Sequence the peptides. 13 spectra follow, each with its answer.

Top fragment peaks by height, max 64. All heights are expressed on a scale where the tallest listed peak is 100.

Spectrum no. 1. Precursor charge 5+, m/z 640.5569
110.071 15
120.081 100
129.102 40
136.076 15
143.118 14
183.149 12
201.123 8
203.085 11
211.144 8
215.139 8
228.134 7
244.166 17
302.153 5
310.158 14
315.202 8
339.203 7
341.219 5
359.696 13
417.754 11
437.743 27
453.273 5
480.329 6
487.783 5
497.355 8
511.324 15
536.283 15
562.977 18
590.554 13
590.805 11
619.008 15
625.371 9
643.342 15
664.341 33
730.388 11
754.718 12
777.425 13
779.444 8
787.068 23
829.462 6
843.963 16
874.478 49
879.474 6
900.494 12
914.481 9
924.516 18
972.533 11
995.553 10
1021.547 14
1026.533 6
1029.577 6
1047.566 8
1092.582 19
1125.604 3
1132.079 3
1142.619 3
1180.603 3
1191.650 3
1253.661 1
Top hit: HIQKLQAKDVPVAEEVSALFAGELNPVAPK
Confidence in the match: 0.90
Chemical formula: C145H236N38O43; Calculated monoisotopic mass: 3197.7448 Da; Error: +1.0 ppm; Intensity explained: 38%; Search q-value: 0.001
Fragment matches: immonium H = 110.071, immonium F = 120.081, y1-H2O = 129.102, y2 = 244.166, y3 = 315.202, b12³⁺ = 453.273, y5 = 511.324, b15³⁺ = 562.977, y6 = 625.371, b14²⁺ = 779.444, b15²⁺ = 843.963, y9 = 924.516, b18²⁺ = 972.533, y10 = 995.553, y11-NH3 = 1125.604, y11 = 1142.619

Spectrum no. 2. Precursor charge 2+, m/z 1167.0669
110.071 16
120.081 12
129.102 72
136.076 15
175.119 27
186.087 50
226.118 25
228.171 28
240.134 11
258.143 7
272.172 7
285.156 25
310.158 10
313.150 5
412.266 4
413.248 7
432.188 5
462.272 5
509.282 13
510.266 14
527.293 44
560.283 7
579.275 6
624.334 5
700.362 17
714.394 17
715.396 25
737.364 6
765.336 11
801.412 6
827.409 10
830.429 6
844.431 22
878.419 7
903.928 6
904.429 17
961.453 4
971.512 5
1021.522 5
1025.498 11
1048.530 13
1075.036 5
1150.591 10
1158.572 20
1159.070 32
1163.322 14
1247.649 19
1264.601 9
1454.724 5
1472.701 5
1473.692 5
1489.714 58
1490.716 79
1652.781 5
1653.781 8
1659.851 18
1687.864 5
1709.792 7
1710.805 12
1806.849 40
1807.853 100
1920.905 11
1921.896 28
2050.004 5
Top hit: GQVKNPGYPQSEGLLGEC(cam)MIR
Confidence in the match: 0.99
Chemical formula: C99H161N29O32S2; Calculated monoisotopic mass: 2332.1304 Da; Error: -4.8 ppm; Intensity explained: 46%; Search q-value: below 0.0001
Fragment matches: immonium Y = 136.076, y1 = 175.119, b2 = 186.087, b3 = 285.156, internal-PQS = 313.150, b4 = 413.248, internal-NPGY = 432.188, b5-H2O = 509.282, b5-NH3 = 510.266, b5 = 527.293, y4 = 579.275, y6 = 765.336, b8-NH3 = 827.409, b8 = 844.431, y7 = 878.419, y16²⁺ = 903.928, y9 = 1048.530, y11 = 1264.601, y13 = 1489.714, y13 13C = 1490.716, y14 = 1652.781, y14 13C = 1653.781, y15 = 1709.792, y15 13C = 1710.805, y16 = 1806.849, y17 = 1920.905

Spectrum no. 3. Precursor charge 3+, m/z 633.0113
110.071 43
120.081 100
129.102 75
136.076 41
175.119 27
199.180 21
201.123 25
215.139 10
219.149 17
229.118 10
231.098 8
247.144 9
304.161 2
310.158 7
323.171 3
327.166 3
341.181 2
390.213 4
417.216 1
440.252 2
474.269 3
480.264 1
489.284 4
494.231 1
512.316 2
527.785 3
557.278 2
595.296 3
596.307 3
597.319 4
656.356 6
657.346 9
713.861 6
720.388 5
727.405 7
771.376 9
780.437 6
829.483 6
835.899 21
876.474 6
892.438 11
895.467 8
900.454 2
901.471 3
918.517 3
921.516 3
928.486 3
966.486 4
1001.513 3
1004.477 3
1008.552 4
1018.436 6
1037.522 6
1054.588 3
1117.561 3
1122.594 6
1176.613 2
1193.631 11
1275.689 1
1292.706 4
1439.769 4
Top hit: LGSTVFVANLDYKVGWK
Confidence in the match: 0.98
Chemical formula: C90H137N21O24; Calculated monoisotopic mass: 1896.0145 Da; Error: -1.3 ppm; Intensity explained: 46%; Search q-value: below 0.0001
Fragment matches: immonium F = 120.081, y1-H2O = 129.102, immonium Y = 136.076, b4-H2O = 341.181, y3 = 390.213, b5-H2O = 440.252, y4 = 489.284, y10²⁺ = 597.319, y12²⁺ = 720.388, y6 = 780.437, y7 = 895.467, y8 = 1008.552, y9 = 1122.594, y10-NH3 = 1176.613, y10 = 1193.631, y11 = 1292.706, y12 = 1439.769

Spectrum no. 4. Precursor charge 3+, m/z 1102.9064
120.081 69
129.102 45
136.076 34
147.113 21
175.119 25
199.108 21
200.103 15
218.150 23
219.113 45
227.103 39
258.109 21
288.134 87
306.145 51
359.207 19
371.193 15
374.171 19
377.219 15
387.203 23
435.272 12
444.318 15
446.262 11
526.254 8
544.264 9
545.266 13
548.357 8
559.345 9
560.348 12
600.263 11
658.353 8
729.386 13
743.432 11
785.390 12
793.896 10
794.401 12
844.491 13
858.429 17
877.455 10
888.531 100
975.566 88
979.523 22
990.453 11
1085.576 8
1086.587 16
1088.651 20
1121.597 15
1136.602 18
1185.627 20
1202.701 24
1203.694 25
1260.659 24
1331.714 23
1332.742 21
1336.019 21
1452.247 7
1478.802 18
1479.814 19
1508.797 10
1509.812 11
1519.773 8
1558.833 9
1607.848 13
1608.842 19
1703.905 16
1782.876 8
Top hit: QAGVATKGPNEYIQEIEFENLSPGSVIIFR
Confidence in the match: 0.90
Chemical formula: C149H232N38O47; Calculated monoisotopic mass: 3305.6932 Da; Error: +1.3 ppm; Intensity explained: 40%; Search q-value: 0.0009
Fragment matches: immonium F = 120.081, immonium Y = 136.076, y1 = 175.119, b2 = 200.103, internal-IQE = 371.193, y3 = 435.272, y4 = 548.357, b15-NH3²⁺ = 785.390, b15²⁺ = 793.896, b15²⁺ 13C = 794.401, y8 = 888.531, y9 = 975.566, y10 = 1088.651, y11 = 1202.701, y11 13C = 1203.694, y13 = 1478.802, y13 13C = 1479.814, y14 = 1607.848, y14 13C = 1608.842, y15-NH3 = 1703.905

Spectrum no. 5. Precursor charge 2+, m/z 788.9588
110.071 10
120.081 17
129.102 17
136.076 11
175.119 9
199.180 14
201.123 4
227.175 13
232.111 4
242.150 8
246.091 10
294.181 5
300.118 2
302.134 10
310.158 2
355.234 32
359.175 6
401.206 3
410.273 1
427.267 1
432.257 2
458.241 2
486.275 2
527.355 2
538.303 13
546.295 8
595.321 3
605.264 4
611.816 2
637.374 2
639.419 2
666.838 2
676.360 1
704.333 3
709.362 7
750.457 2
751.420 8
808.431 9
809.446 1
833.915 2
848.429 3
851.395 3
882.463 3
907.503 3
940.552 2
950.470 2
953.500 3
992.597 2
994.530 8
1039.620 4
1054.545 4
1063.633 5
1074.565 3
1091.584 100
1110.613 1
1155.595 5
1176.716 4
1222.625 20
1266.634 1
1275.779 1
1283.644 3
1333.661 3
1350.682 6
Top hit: TAEVLANKIVPFFK
Confidence in the match: 0.99
Chemical formula: C76H121N17O19; Calculated monoisotopic mass: 1575.9025 Da; Error: +0.4 ppm; Intensity explained: 20%; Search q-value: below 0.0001
Fragment matches: immonium F = 120.081, y1-H2O = 129.102, y2 = 294.181, b3 = 302.134, b4 = 401.206, y4 = 538.303, y5 = 637.374, y6 = 750.457, b8-H2O = 809.446, b9 = 940.552, y8 = 992.597, b10 = 1039.620, y9 = 1063.633, y10 = 1176.716, y11 = 1275.779

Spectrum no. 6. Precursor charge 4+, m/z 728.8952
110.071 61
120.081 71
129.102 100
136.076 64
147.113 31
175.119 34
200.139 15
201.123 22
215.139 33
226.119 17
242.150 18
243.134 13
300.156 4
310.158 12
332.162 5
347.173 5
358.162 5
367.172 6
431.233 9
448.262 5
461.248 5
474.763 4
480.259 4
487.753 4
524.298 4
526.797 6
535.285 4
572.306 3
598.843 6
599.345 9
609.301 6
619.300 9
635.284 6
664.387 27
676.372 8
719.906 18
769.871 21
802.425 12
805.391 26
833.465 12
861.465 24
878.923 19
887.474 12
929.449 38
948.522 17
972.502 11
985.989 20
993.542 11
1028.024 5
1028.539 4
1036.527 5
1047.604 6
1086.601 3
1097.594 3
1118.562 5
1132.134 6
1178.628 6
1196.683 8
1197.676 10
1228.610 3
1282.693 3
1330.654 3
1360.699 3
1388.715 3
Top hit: TGAHLELSLAKDQGLSIMVSGKLDAVMK
Confidence in the match: 0.90
Chemical formula: C126H218N34O40S2; Calculated monoisotopic mass: 2911.5511 Da; Error: +0.2 ppm; Intensity explained: 32%; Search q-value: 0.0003
Fragment matches: immonium H = 110.071, y1-H2O = 129.102, y1 = 147.113, internal-LDA = 300.156, b4 = 367.172, y4-NH3 = 431.233, y4 = 448.262, y9²⁺ = 474.763, b5 = 480.259, y10²⁺ = 524.298, b6 = 609.301, y6 = 676.372, b16-H2O²⁺ = 802.425, y17-H2O²⁺ = 887.474, y9 = 948.522, b10 = 993.542, y10 = 1047.604, y11 = 1178.628

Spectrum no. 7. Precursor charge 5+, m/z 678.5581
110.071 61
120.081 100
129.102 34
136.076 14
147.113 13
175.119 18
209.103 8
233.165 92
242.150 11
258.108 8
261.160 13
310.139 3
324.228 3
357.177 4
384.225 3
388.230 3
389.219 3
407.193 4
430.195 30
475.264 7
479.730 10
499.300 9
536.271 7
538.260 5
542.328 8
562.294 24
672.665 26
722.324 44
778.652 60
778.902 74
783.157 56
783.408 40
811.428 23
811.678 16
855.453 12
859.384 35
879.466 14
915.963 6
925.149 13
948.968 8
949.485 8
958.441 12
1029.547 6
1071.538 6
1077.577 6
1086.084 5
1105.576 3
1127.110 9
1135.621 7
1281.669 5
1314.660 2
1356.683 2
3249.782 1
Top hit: FIQEVHAHYLHQRPLHTPIIVHC(cam)SSGVGR
Confidence in the match: 0.90
Chemical formula: C152H234N48O39S; Calculated monoisotopic mass: 3387.7524 Da; Error: +0.5 ppm; Intensity explained: 52%; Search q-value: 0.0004
Fragment matches: immonium H = 110.071, immonium F = 120.081, immonium Y = 136.076, y1 = 175.119, internal-HA = 209.103, a2 = 233.165, internal-IQ = 242.150, internal-QE = 258.108, b2 = 261.160, internal-PII = 324.228, internal-QEV = 357.177, y4 = 388.230, b3 = 389.219, y8²⁺ = 430.195, y5 = 475.264, y9²⁺ = 479.730, y10²⁺ = 536.271, y6 = 562.294, y7 = 722.324, y22³⁺ = 855.453, y8 = 859.384, y10 = 1071.538, y12 = 1281.669

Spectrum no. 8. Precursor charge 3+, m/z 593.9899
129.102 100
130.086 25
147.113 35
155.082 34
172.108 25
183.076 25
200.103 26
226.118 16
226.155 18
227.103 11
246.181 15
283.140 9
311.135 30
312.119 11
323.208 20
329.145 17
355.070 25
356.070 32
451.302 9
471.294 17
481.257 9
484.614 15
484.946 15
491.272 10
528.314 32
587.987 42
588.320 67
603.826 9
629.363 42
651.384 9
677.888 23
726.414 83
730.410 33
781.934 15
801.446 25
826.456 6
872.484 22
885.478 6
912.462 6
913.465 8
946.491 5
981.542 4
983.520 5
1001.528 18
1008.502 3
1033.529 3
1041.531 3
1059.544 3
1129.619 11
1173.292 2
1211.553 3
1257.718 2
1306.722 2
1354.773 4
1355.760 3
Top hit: QAEPPKKEAATTGPQVK
Confidence in the match: 0.99
Chemical formula: C77H130N22O26; Calculated monoisotopic mass: 1778.9527 Da; Error: -2.7 ppm; Intensity explained: 88%; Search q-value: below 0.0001
Fragment matches: y1-H2O = 129.102, y1-NH3 = 130.086, y1 = 147.113, internal-GP = 155.082, a2 = 172.108, b2-NH3 = 183.076, b2 = 200.103, internal-PQ = 226.118, internal-PK = 226.155, internal-EP = 227.103, y2 = 246.181, internal-GPQ = 283.140, b3-H2O = 311.135, b3-NH3 = 312.119, internal-PPK = 323.208, b3 = 329.145, internal-PPKK = 451.302, y4 = 471.294, b9-H2O²⁺ = 481.257, y14³⁺ = 484.614, y14³⁺ 13C = 484.946, y5 = 528.314, p-H2O³⁺ = 587.987, p-NH3³⁺ = 588.320, y6 = 629.363, internal-PPKKEA = 651.384, y13²⁺ = 677.888, y14²⁺ = 726.414, y7 = 730.410, y15-H2O²⁺ = 781.934, y8 = 801.446, y16²⁺ = 826.456, y9 = 872.484, y10-H2O = 983.520, y10 = 1001.528, b10-NH3 = 1033.529, y11 = 1129.619, y12 = 1257.718, y13 = 1354.773

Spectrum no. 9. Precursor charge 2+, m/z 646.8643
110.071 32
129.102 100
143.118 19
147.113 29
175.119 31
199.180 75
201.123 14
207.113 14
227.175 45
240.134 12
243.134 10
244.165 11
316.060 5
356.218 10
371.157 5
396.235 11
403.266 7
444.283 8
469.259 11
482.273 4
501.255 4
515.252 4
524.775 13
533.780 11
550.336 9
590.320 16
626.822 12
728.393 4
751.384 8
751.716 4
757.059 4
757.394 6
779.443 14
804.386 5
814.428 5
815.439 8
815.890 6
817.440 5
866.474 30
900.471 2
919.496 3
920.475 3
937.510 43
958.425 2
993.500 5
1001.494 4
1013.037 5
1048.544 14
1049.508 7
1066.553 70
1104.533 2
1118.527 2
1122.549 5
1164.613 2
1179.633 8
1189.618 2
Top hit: LLEASTQFQKK
Confidence in the match: 0.99
Chemical formula: C58H97N15O18; Calculated monoisotopic mass: 1291.7136 Da; Error: +0.3 ppm; Intensity explained: 65%; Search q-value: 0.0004
Fragment matches: y1-H2O = 129.102, y1 = 147.113, a2 = 199.180, b2 = 227.175, internal-LE = 243.134, b3 = 356.218, y3 = 403.266, y8²⁺ = 469.259, y9-H2O²⁺ = 524.775, y9²⁺ = 533.780, y4 = 550.336, y10²⁺ = 590.320, y6 = 779.443, y7 = 866.474, y8-H2O = 919.496, y8 = 937.510, b9-NH3 = 1001.494, y9-H2O = 1048.544, y9 = 1066.553, y10 = 1179.633

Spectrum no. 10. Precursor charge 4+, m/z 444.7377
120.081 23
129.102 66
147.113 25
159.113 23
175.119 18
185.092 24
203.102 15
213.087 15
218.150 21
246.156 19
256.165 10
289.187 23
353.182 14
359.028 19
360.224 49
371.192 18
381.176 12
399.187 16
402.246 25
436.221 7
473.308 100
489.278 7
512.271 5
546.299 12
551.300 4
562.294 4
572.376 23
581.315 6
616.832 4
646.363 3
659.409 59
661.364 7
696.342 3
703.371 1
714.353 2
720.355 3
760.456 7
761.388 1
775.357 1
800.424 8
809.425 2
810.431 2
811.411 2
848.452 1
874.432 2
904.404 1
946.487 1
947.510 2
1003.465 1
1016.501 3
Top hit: VKVTFKDEPGEGSGVAR
Confidence in the match: 0.90
Chemical formula: C77H126N22O26; Calculated monoisotopic mass: 1774.9214 Da; Error: +0.2 ppm; Intensity explained: 15%; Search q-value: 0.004
Fragment matches: immonium F = 120.081, y1 = 175.119, y2 = 246.156, y4 = 402.246, y5 = 489.278, y6 = 546.299, b10²⁺ = 551.300, y8-H2O = 714.353, y9-H2O = 811.411

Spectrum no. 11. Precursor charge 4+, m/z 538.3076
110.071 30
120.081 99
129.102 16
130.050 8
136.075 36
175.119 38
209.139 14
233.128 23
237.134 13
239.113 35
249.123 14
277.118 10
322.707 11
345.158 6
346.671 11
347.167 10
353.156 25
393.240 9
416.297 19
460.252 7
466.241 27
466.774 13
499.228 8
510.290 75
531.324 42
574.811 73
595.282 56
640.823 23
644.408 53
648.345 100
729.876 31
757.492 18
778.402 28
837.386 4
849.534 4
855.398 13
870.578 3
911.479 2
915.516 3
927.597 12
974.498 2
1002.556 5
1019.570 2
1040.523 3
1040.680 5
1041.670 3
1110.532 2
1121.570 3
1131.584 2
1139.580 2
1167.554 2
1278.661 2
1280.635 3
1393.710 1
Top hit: HVGNKTEC(cam)ALLGLLLDLKR
Confidence in the match: 0.99
Chemical formula: C94H164N28O27S; Calculated monoisotopic mass: 2149.2041 Da; Error: -1.3 ppm; Intensity explained: 28%; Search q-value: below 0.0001
Fragment matches: immonium H = 110.071, y1 = 175.119, a2 = 209.139, b2 = 237.134, y5²⁺ = 322.707, internal-C(cam)AL = 345.158, y3 = 416.297, b9²⁺ = 499.228, y4 = 531.324, b12²⁺ = 640.823, y5 = 644.408, y6 = 757.492, y7 = 870.578, y8 = 927.597, y9 = 1040.680, b10 = 1110.532, b12 = 1280.635

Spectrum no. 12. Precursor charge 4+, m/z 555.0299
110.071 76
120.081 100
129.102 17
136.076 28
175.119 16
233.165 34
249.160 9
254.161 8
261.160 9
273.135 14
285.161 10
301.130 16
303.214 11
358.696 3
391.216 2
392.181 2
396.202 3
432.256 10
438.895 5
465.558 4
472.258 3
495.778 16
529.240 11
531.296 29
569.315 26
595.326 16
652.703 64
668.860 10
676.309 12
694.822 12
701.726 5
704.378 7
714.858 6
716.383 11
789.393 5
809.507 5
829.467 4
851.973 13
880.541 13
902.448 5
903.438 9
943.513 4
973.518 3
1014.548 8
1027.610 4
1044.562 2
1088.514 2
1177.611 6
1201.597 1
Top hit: HYLDFINHYANLFHEKR
Confidence in the match: 0.99
Chemical formula: C104H145N29O26; Calculated monoisotopic mass: 2216.0916 Da; Error: -0.5 ppm; Intensity explained: 66%; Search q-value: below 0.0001
Fragment matches: immonium H = 110.071, immonium F = 120.081, immonium Y = 136.076, y1 = 175.119, internal-FI-CO = 233.165, internal-FI = 261.160, a2 = 273.135, y4²⁺ = 285.161, b2 = 301.130, y2 = 303.214, y5²⁺ = 358.696, internal-YLD = 392.181, b3-H2O = 396.202, y3 = 432.256, y10³⁺ = 438.895, y7²⁺ = 472.258, b4 = 529.240, y4 = 569.315, b5 = 676.309, b11²⁺ = 694.822, y11²⁺ = 714.858, y5 = 716.383, b6 = 789.393, y6 = 829.467, y14²⁺ = 902.448, b7 = 903.438, y7 = 943.513, y8 = 1014.548, y9 = 1177.611

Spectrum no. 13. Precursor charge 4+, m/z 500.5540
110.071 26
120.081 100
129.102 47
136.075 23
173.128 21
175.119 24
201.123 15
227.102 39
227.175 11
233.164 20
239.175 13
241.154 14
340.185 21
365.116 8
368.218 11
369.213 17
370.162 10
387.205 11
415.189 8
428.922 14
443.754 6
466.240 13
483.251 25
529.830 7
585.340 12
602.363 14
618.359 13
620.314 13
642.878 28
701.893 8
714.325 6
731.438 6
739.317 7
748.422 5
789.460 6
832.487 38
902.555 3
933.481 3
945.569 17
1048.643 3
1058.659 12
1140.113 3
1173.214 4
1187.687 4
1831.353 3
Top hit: LKVNFLPEIITLSKEVR
Confidence in the match: 0.99
Chemical formula: C93H159N23O25; Calculated monoisotopic mass: 1998.1877 Da; Error: -0.4 ppm; Intensity explained: 56%; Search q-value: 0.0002
Fragment matches: immonium F = 120.081, internal-LS-CO = 173.128, y1 = 175.119, internal-LS = 201.123, internal-PE = 227.102, internal-II = 227.175, internal-LPE = 340.185, y11³⁺ = 428.922, y9²⁺ = 529.830, b5-NH3 = 585.340, b5 = 602.363, y5 = 618.359, y11²⁺ = 642.878, y6 = 731.438, y7 = 832.487, y8 = 945.569, y9 = 1058.659, y10 = 1187.687

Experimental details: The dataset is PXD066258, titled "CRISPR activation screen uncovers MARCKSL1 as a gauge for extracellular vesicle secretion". The analysed material came from Homo sapiens. Proteolysis was carried out with trypsin. Acquired with HCD fragmentation.